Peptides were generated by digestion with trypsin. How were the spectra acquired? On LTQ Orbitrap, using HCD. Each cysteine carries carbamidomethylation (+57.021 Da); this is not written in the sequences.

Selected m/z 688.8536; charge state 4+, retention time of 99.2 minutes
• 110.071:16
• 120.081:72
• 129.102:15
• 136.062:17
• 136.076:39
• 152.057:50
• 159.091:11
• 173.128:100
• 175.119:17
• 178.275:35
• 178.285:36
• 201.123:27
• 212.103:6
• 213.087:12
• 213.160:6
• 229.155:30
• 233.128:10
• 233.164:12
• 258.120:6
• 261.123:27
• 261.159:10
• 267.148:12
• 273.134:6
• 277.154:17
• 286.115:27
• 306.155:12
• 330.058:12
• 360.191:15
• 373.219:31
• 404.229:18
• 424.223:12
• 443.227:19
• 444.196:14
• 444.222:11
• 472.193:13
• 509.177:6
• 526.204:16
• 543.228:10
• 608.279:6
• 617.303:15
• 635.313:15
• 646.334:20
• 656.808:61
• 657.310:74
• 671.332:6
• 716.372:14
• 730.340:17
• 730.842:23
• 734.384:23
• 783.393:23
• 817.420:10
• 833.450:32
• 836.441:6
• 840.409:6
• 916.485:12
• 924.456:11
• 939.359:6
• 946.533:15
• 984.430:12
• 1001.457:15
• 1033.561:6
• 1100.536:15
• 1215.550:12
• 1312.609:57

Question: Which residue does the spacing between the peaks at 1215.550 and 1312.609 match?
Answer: A gap of 97.059 fits proline (P), residue mass 97.053.

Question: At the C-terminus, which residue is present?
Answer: Arginine (R)

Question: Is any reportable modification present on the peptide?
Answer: Yes, it carries dioxidation on W17.

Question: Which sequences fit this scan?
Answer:
* TVPAHVETVVLFFPDVW[Dioxidation]HCLPTR [good]

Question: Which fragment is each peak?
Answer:
- 173.128: a2
- 657.310: y10++ iso1
- 120.081: imm(F)
- 656.808: y10++
- 1312.609: y10
- 373.219: y3
- 201.123: b2
- 783.393: y6
- 730.842: y11++ iso1
- 734.384: b7
- 646.334: y5
- 730.340: y11++
- 175.119: y1
- 110.071: imm(H)
- 1100.536: y8
- 1001.457: y7
- 635.313: internal PAHVET
- 716.372: b7-H2O
- 1215.550: y9
- 916.485: b9-H2O
- 213.087: internal PD
- 233.164: internal LF-CO
- 306.155: internal PAH
- 984.430: y7-NH3
- 159.091: imm(W)
- 261.159: internal LF
- 817.420: b8-H2O
- 608.279: y9++
- 1033.561: b10
- 213.160: internal VL

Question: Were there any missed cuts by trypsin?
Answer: There are none.

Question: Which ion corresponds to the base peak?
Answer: mz=173.128; ion=a2; description=the first 2 residues (TV), charge 1+, minus CO